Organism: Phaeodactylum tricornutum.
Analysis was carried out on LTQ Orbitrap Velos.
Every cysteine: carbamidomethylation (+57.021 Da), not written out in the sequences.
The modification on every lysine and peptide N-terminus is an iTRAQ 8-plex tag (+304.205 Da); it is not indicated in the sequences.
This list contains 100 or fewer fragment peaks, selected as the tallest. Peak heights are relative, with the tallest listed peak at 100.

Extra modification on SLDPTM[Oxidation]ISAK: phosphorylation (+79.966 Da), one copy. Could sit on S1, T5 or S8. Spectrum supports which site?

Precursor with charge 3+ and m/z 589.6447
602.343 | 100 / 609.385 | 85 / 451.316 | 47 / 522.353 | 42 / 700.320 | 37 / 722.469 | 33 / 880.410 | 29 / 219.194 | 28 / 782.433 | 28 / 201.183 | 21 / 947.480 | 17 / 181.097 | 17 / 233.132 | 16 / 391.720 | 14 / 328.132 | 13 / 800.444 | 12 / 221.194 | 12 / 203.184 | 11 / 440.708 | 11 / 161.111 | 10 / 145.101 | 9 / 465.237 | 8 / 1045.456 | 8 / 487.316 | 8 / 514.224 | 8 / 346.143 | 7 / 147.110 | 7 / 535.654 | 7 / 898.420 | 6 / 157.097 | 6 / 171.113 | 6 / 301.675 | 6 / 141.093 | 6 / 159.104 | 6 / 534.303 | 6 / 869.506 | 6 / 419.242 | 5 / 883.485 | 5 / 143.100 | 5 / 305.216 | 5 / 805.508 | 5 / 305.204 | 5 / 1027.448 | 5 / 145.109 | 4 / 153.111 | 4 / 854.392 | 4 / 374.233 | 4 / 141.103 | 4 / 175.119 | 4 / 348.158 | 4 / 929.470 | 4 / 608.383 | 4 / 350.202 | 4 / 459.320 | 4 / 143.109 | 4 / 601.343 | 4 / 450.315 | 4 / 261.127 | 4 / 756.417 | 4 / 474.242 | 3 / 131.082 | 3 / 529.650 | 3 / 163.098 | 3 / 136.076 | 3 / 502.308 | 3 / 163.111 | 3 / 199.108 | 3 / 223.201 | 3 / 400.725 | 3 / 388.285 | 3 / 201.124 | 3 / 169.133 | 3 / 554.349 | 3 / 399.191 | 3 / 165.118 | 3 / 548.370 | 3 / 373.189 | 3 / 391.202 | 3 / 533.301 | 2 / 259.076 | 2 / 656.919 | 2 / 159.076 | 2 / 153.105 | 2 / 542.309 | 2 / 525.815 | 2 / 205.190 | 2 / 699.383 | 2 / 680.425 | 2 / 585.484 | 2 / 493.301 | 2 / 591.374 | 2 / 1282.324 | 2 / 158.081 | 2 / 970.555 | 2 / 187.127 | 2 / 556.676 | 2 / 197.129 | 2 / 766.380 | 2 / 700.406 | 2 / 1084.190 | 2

Localization to S1 is in line with y7^2 at 534.303, b3 at 700.320 and y6 at 970.555; localization to T5 is not. Looking at y3 at 609.385, b3 at 700.320 and y4 at 722.469, the match is with S1, not with S8. The site turns out to be S1: S[Phospho]LDPTM[Oxidation]ISAK.

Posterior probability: 99%
Fragment annotation: 451.32 (y1) | 522.35 (y2) | 609.39 (y3) | 722.47 (y4) | 869.51 (y5) | 970.56 (y6) | 534.30 (y7^2) | 700.32 (b3) | 898.42 (b5) | 1045.46 (b6) | 591.37 (y3-H2O) | 805.51 (y5-CH4SO) | 502.31 (y7-CH4SO^2) | 487.32 (b2-H3PO4) | 602.34 (b3-H3PO4) | 800.44 (b5-H3PO4) | 880.41 (b5-H2O) | 947.48 (b6-H3PO4) | 1027.45 (b6-H2O) | 131.08 (internal SA-CO) | 159.08 (internal SA) | 171.11 (internal PT-CO) | 181.10 (internal PT-H2O) | 199.11 (internal PT) | 201.12 (internal IS) | 233.13 (internal M[Oxidation]I-CO) | 261.13 (internal M[Oxidation]I) | 328.13 (internal PTM[Oxidation]-H2O) | 346.14 (internal PTM[Oxidation]) | 348.16 (internal M[Oxidation]IS) | 305.22 (whole tag)